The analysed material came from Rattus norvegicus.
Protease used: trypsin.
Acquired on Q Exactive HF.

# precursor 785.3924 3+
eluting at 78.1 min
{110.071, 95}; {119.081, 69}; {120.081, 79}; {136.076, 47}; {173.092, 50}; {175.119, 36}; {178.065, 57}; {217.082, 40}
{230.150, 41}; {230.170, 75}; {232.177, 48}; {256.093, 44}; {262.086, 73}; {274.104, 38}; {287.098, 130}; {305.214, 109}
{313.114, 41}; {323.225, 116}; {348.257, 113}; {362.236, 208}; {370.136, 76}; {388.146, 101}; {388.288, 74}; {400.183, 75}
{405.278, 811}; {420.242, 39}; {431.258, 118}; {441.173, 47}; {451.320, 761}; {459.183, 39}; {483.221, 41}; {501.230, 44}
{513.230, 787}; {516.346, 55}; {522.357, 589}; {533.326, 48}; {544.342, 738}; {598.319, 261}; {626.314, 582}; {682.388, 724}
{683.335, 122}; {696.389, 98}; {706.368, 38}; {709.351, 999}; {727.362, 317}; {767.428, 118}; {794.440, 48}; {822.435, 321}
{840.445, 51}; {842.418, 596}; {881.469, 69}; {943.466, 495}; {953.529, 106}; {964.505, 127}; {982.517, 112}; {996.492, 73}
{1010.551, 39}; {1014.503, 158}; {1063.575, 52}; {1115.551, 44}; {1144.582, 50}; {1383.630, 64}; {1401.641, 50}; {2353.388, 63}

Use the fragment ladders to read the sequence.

In neutral form, the 3+ precursor at m/z 785.3924 has a mass of 2353.155 Da.

y ladder, starting at 19.018 for water plus a proton, read from the C-terminus:
y1 451.320: +432.302 = K(+304.21)
y2 522.357: +71.037 = A
y3 682.388: +160.031 = C(+57.02)
y4 842.418: +160.030 = C(+57.02)
y5 943.466: +101.048 = T
y6 1014.503: +71.037 = A
y7 1115.551: +101.048 = T
y? 1401.641: +286.090 = a stretch that the mass alone does not identify
The gap from the last y ion to the whole peptide (MH+) is 952.52, which corresponds to a stretch that the mass alone does not identify

The b ions, taken from the N-terminus, build up from a proton (1.007):
b1 362.236: +361.229 = G with the terminal +304.21
b2 513.230: +150.994 = C(+47.98)
b3 626.314: +113.084 = L/I
b4 727.362: +101.048 = T
b5 840.445: +113.083 = L/I
b6 953.529: +113.084 = L/I
b7 1010.551: +57.022 = G

b 1010.551 plus y 1115.551 differs from the neutral mass plus two protons by 229.07 = a mass that would fit D + N

Sequence with mass gaps: (tmtpro)-GC(triox)LTLLG[229.07 Da]TATC(cam)C(cam)AK(tmtpro). L is written for L/I.

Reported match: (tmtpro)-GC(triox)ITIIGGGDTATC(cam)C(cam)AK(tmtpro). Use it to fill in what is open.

The gap of 229.07 is GGD, calculated 229.070.
Whole peptide: calculated 2353.157 Da, measured 2353.155.

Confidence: 90%
Marked peaks: {"int. TA": 173.092, "int. DT": 217.082, "int. GDT-H2O": 256.093, "int. TC(cam)": 262.086, "int. GDT": 274.104, "int. GGGD": 287.098, "intact tag": 305.214, "b1": 362.236, "y1": 451.320, "b2": 513.230, "y2": 522.357, "a3": 598.319, "b3": 626.314, "y3": 682.388, "b4-H2O": 709.351, "b4": 727.362, "b5-H2O": 822.435, "b5": 840.445, "y4": 842.418, "y5": 943.466, "b6": 953.529, "y6-H2O": 996.492, "b7": 1010.551, "y6": 1014.503, "y7": 1115.551, "y11-H2O": 1383.630, "y11": 1401.641}